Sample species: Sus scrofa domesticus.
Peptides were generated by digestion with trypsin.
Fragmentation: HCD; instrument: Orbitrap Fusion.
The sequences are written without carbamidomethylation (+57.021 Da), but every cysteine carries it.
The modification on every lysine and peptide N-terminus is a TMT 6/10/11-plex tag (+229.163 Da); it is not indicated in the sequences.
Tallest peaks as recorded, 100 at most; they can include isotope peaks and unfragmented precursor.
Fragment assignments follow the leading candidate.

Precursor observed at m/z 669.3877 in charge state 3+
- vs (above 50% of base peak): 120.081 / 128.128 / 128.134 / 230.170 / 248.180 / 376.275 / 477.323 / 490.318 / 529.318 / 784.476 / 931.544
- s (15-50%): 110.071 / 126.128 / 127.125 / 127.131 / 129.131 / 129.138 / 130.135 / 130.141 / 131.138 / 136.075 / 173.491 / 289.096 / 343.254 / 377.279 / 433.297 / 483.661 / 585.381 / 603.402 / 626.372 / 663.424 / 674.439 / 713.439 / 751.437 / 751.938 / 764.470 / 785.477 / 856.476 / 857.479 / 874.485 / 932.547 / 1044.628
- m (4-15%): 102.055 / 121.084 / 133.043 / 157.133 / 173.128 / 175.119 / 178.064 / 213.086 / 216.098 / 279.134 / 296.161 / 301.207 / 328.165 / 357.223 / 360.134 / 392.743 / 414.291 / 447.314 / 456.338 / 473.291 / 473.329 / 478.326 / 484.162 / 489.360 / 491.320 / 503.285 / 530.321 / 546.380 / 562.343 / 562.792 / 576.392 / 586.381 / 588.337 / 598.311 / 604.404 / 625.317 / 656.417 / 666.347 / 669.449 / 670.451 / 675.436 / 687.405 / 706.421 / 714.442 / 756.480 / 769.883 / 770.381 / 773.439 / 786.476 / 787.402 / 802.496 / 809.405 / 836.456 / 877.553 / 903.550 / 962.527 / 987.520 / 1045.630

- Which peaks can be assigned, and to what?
  y1 376.275; y2 490.318; y3 603.402; y4 674.439; y5 802.496; y6 962.527; b1 343.254; b2 456.338; b3 585.381; b4 656.417; b5 713.439; b6 784.476; b7 931.544; b8 1044.628; y2-NH3 473.291; a6 756.480; a7 903.550; internal CQA 360.134; E immonium 102.055; F immonium 120.081; C(cam) immonium 133.043; cleaved tag 230.170; tag reporter 126.128; tag reporter 127.125; tag reporter 127.131; tag reporter 128.128; tag reporter 128.134; tag reporter 129.131; tag reporter 129.138; tag reporter 130.135; tag reporter 130.141; tag reporter 131.138; F immonium isotope 121.084; y1 isotope 377.279; y2 isotope 491.320; b3 isotope 586.381; y3 isotope 604.404; y4 isotope 675.436; b5 isotope 714.442; b6 isotope 785.477; b6 2nd isotope 786.476; b7 isotope 932.547; b8 isotope 1045.630

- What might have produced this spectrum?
  LLEAGAFICQALNK
ID confidence: very strong, 99%

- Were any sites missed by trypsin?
  No site was missed.

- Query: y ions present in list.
  y1, y2, y3, y4, y5 and y6.

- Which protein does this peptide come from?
  hydroxymethylglutaryl-CoA lyase (HMGCL, I3LIL5), residues 347 to 360; it is shared, with other genes numbering 2.